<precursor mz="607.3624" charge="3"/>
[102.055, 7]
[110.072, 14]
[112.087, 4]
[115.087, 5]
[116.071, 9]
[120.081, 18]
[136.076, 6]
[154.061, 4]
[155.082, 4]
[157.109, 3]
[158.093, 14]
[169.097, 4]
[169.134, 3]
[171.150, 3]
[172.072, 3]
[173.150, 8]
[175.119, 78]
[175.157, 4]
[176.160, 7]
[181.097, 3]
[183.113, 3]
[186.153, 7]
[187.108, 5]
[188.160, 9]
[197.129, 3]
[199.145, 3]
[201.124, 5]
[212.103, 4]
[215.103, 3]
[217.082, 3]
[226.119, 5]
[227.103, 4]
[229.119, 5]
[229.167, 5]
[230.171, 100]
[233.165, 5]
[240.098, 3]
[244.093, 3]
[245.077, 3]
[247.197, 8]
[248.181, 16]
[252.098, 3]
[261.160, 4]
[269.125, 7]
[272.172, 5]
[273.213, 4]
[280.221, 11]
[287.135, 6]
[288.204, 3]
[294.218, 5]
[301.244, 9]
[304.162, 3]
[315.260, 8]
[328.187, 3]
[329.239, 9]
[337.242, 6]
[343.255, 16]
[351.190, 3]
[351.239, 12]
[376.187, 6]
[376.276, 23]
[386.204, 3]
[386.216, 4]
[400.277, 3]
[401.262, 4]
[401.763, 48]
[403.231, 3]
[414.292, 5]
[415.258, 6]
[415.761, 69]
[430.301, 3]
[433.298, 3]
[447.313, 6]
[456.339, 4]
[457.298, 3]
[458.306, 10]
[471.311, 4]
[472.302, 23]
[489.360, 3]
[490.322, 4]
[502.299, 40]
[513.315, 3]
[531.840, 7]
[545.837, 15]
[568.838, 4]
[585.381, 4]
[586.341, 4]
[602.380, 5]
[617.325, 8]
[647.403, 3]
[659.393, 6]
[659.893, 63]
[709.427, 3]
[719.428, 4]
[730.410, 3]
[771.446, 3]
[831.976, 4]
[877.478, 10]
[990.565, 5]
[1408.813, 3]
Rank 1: [TMT6plex]-K[TMT6plex]NEIFLDVVER (firm, 99%)
Formula: C77[13C]8H140N18[15N]2O23
Explained intensity: 57%
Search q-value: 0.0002
Precursor neutral mass: 1819.065 Da
Peak assignments:
102.055 immonium E
112.087 immonium R-NH3
120.081 immonium F
157.109 y1-H2O
158.093 y1-NH3
171.150 internal-VV-CO
175.119 y1
187.108 internal-DV-CO
199.145 internal-VV
201.124 internal-LD-CO
215.103 internal-DV
229.119 internal-LD
230.171 tag ion
233.165 internal-IF-CO
244.093 internal-NE
261.160 internal-IF
287.135 y2-NH3
294.218 b1^2+
304.162 y2
328.187 internal-LDV
351.239 b2^2+
376.187 internal-FLD
386.204 y3-NH3
403.231 y3
415.761 b3^2+
472.302 b4^2+
502.299 y4
545.837 b5^2+
602.380 b6^2+
617.325 y5
659.893 b7^2+
709.427 b8^2+
730.410 y6
877.478 y7
990.565 y8

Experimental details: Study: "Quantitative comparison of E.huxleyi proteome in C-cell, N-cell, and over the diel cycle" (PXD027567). The material is from Emiliania huxleyi. The proteins underwent trypsin digestion. Spectra were acquired by HCD fragmentation; the instrument was Q Exactive HF.